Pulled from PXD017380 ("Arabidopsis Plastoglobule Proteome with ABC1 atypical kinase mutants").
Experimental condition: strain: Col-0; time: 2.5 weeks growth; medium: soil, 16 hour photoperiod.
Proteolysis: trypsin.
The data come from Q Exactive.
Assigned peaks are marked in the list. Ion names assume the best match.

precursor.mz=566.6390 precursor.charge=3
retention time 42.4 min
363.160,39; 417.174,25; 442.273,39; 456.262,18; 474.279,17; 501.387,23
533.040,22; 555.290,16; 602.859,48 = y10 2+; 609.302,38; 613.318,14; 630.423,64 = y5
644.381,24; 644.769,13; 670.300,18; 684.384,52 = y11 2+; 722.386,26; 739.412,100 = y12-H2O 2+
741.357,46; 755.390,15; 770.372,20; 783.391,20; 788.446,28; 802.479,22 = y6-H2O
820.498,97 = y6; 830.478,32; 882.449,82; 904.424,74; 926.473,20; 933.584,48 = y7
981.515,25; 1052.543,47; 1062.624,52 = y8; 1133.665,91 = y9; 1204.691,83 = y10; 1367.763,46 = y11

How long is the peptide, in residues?
Residues: 14.

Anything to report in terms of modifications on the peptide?
Yes. Modification list: oxidation to kynurenine on W9.

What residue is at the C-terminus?
K (lysine).

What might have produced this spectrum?
  MAQYAAELW[Trp->Kynurenin]ELLKK (probable, 90%)

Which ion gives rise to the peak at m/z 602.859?
m/z 602.859 is identified as y10 2+, representing the last 10 residues (AAELWELLKK), charge 2+.